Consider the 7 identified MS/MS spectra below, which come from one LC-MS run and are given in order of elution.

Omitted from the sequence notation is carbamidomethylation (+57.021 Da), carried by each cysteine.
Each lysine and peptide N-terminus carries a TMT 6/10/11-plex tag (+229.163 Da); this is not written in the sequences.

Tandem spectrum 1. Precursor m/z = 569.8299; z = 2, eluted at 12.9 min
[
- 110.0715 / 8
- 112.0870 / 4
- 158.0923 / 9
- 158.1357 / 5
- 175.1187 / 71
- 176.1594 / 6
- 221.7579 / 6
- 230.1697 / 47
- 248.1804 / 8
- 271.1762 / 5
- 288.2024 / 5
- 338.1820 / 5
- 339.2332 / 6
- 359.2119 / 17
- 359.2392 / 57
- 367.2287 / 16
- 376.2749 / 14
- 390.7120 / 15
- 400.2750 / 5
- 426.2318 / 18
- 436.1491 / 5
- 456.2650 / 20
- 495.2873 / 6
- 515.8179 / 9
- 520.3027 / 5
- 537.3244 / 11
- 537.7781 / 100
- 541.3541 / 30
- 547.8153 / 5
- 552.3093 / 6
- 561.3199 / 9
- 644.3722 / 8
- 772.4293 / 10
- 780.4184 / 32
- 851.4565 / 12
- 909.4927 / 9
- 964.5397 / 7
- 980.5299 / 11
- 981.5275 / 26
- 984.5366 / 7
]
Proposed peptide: HQGIDAIR
Confidence in the match: high, 99%
Theoretical neutral mass: 1137.6457 Da; Explained intensity: 54%; Backbone bonds with an ion: 6 of 7; Neutral mass: 1137.645 Da; Stretches of unproven order: I4-D5
Ions assigned: imm(H) (110.0715), imm(R-NH3) (112.0870), y1-NH3 (158.0923), y1 (175.1187), whole tag (230.1697), y2-NH3 (271.1762), y2 (288.2024), a1 (339.2332), y3 (359.2392), b1 (367.2287), b5²⁺ (390.7120), b6²⁺ (426.2318), b2 (495.2873), b3 (552.3093), p-NH3²⁺ (561.3199), y6 (644.3722), y7 (772.4293), b5 (780.4184), b6 (851.4565), b7 (964.5397)

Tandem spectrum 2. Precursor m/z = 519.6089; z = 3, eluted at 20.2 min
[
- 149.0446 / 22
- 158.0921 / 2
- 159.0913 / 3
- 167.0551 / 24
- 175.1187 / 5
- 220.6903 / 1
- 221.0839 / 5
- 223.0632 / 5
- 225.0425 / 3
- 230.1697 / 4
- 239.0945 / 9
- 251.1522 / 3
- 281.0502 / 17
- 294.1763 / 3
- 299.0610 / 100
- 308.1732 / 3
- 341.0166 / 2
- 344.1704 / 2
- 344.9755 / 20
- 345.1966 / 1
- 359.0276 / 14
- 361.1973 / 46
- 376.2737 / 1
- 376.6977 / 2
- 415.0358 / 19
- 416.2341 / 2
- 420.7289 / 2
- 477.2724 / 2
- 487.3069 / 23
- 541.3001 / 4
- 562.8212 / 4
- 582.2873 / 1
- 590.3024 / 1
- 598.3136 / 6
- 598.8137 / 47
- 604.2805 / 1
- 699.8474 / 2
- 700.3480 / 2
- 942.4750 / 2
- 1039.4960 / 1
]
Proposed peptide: DRNPGALQDWR
Confidence in the match: high, 99%
Theoretical neutral mass: 1555.8058 Da; Explained intensity: 33%; Backbone bonds with an ion: 8 of 10; Neutral mass: 1555.805 Da; Stretches of unproven order: P4-A6
Ions assigned: y1-NH3 (158.0921), imm(W) (159.0913), y1 (175.1187), whole tag (230.1697), b2²⁺ (251.1522), b3²⁺ (308.1732), y2-NH3 (344.1704), b1 (345.1966), y2 (361.1973), b5-NH3²⁺ (376.6977), b6²⁺ (420.7289), b7²⁺ (477.2724), b8²⁺ (541.3001), PGALQD internal (582.2873), b9-NH3²⁺ (590.3024), b3-NH3 (598.3136), b9²⁺ (598.8137), y4 (604.2805), y8 (942.4750), y9-NH3 (1039.4960)

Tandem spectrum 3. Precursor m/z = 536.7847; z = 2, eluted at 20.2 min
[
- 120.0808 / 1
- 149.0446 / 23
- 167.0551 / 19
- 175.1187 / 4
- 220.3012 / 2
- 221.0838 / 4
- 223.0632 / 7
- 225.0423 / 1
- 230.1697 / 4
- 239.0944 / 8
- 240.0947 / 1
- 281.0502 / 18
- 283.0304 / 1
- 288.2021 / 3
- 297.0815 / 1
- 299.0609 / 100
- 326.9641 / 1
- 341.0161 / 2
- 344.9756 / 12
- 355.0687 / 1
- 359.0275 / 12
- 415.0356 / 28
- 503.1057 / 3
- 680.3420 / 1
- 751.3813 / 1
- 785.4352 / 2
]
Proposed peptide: YTEGAFR
Confidence in the match: fairly high, 90%
Theoretical neutral mass: 1071.5552 Da; Explained intensity: 5%; Backbone bonds with an ion: 3 of 6; Neutral mass: 1071.555 Da; Stretches of unproven order: Y1-G4
Ions assigned: imm(F) (120.0808), y1 (175.1187), whole tag (230.1697), b4 (680.3420), b5 (751.3813)

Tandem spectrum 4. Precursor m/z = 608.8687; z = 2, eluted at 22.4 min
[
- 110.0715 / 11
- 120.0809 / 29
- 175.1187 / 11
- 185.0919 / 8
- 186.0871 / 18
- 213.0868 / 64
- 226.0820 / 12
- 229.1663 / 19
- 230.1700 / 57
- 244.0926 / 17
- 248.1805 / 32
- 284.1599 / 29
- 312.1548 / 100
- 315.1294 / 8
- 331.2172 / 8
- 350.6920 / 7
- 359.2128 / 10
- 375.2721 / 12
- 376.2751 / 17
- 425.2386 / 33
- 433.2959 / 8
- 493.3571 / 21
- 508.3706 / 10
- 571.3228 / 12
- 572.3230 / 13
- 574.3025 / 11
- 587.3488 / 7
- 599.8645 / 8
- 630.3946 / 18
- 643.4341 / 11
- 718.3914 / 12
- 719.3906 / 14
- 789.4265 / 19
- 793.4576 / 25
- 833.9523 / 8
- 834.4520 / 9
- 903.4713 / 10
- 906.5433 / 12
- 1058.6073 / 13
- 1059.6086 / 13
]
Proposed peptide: EAGSPLGK
Confidence in the match: fairly high, 90%
Theoretical neutral mass: 1215.7229 Da; Explained intensity: 17%; Backbone bonds with an ion: 4 of 7; Neutral mass: 1215.723 Da; Stretches of unproven order: A2-S4, P5-L6
Ions assigned: whole tag (230.1700), a1 (331.2172), b1 (359.2128), y1 (376.2751), y2 (433.2959), b4 (574.3025), p-H2O²⁺ (599.8645), y4 (643.4341)

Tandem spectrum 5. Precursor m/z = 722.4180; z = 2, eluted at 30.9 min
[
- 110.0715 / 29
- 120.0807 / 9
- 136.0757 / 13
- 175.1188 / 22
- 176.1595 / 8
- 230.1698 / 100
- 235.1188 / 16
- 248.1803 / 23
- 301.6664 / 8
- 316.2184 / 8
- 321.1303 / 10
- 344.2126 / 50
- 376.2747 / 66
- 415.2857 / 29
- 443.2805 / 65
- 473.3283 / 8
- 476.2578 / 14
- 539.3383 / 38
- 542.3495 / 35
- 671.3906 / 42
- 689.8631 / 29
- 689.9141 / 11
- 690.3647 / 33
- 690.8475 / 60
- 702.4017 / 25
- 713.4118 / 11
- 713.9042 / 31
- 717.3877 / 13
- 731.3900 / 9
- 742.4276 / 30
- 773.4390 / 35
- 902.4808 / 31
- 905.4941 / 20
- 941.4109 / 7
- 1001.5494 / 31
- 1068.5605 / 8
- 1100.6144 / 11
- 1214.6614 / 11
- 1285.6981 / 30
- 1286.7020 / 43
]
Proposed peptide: NVVEAYYK
Confidence in the match: high, 99%
Theoretical neutral mass: 1442.8175 Da; Explained intensity: 63%; Backbone bonds with an ion: 7 of 7; Neutral mass: 1442.821 Da; Stretches of unproven order: none
Ions assigned: imm(Y) (136.0757), whole tag (230.1698), a1 (316.2184), b1 (344.2126), y1 (376.2747), a2 (415.2857), b2 (443.2805), y2 (539.3383), b3 (542.3495), b4 (671.3906), y3 (702.4017), p-H2O²⁺ (713.4118), p-NH3²⁺ (713.9042), b5 (742.4276), y4 (773.4390), y5 (902.4808), b6 (905.4941), y6 (1001.5494), b7 (1068.5605), y7 (1100.6144)

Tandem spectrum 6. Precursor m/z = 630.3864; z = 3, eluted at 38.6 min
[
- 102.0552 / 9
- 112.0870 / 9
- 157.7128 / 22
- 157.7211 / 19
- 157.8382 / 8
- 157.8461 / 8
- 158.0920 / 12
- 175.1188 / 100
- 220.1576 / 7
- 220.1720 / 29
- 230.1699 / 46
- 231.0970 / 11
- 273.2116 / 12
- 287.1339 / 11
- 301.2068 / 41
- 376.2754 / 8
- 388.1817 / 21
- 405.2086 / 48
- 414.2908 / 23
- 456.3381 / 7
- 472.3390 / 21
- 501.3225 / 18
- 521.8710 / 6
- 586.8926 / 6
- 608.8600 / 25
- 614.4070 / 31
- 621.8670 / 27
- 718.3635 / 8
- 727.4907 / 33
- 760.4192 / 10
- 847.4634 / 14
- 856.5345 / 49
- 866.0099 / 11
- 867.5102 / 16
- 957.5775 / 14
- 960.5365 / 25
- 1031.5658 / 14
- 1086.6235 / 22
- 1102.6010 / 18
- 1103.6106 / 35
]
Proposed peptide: EMLDEVPIKK
Confidence in the match: fairly high, 90%
Theoretical neutral mass: 1888.1312 Da; Explained intensity: 12%; Backbone bonds with an ion: 4 of 9; Neutral mass: 1888.137 Da; Stretches of unproven order: E1-D4, P7-K9
Ions assigned: imm(E) (102.0552), whole tag (230.1699), y1 (376.2754), y4²⁺ (472.3390), y5²⁺ (521.8710), b4 (718.3635)
Probably co-isolated: ALSLLETER, 2+, precursor 630.87. Ions: y1 (175.1188), y3 (405.2086), b2 (414.2908), b3 (501.3225), b4 (614.4070), b5 (727.4907), y6 (760.4192), b6 (856.5345), b7 (957.5775), y8 (960.5365), b8 (1086.6235)

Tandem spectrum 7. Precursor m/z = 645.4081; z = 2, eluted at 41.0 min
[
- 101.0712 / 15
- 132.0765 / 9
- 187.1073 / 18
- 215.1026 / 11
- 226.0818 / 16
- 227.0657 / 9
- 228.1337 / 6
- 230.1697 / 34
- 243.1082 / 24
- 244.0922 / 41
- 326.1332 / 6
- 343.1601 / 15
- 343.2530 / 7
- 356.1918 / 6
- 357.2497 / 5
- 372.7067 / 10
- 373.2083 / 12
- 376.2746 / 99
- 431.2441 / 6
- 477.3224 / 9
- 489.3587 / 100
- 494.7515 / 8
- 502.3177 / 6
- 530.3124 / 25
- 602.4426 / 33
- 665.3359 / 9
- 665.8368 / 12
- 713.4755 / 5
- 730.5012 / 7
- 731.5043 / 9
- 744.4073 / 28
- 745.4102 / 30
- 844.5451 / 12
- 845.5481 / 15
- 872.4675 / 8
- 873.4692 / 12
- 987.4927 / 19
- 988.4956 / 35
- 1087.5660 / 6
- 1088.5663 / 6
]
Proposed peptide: LIELDTK
Confidence in the match: fairly high, 95%
Theoretical neutral mass: 1288.8008 Da; Explained intensity: 20%; Backbone bonds with an ion: 3 of 6; Neutral mass: 1288.802 Da; Stretches of unproven order: I2-D5
Ions assigned: whole tag (230.1697), b1 (343.2530), y1 (376.2746), y2 (477.3224)
Probably co-isolated: GSGVDVQDVNQLIK, 3+, precursor 644.04. Ions: b3 (431.2441), y2 (489.3587), b4 (530.3124), y3 (602.4426), y4 (730.5012), b6 (744.4073), y5 (844.5451), b7 (872.4675), b8 (987.4927)

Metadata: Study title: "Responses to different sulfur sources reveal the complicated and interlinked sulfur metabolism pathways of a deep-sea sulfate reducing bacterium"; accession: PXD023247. The sample originates from Oceanidesulfovibrio marinus. Conditions of this sample: run type: fraction series; strain: CS1; material: cells. Proteolysis: trypsin. Acquisition: HCD on Q Exactive Plus.